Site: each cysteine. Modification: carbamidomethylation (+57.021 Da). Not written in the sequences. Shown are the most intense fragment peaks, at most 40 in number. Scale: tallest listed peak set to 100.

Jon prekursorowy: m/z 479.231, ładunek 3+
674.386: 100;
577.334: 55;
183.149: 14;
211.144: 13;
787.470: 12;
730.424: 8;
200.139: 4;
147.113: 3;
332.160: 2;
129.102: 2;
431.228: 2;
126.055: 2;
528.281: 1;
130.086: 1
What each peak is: none
Possible identities:
1. LSNTSDEAWKER (uncertain)

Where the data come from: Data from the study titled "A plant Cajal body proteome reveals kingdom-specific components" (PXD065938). The sample material stems from Nicotiana benthamiana. Sample details: material: leaf nuclear fractions and isolated Cajal bodies; extract: fluorescence-activated sorted nuclei and particles, crosslink reversed; method: label-free, Orbitrap Exploris 480, top20 HCD; pooled peak list. Proteins were digested with trypsin. Multiply charged fragments may be listed at their singly charged m/z, since the data were charge-deconvoluted.